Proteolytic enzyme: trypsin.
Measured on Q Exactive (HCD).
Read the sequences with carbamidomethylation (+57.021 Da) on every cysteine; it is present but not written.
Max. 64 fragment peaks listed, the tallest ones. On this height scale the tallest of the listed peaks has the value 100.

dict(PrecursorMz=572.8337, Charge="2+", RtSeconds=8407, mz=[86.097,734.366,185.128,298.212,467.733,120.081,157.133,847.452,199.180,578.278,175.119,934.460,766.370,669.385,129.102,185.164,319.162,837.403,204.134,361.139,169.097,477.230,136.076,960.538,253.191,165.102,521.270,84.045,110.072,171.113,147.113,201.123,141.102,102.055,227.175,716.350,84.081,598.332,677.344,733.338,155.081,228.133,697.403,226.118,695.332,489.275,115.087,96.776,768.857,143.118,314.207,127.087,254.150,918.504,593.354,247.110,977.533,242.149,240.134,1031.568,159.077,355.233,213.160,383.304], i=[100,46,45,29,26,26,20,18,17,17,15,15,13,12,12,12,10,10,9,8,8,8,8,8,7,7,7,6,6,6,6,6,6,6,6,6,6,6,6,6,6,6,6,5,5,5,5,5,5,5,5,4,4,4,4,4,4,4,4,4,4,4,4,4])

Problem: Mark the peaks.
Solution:
y1 +K: 147.113
y2 +G: 204.134
y3 +N[Deamidated]: 319.162
y5 +GT: 477.230
y6 +T: 578.278
y7 +V: 677.344
y8 +G: 734.366
y9 +I: 847.452
y10 +L: 960.538
y11 +A: 1031.568
b2 +LA: 185.128
b3 +L: 298.212
y1-H2O: 129.102
a2: 157.133
int. IG-CO: 143.118
int. TG: 159.077
int. IG: 171.113
int. LI-CO: 199.180
int. VT: 201.123
int. LI: 227.175
int. ALIG: 355.233
imm(K-NH3): 84.081
imm(L/I): 86.097

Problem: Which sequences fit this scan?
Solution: LALIGVTGTN[Deamidated]GK
Certainty: very high

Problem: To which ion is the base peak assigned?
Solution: The identity of the m/z 86.097 peak is imm(L/I): the immonium ion of leucine or isoleucine.

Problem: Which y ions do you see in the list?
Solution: y1, y2, y3, y5, y6, y7, y8, y9, y10 and y11.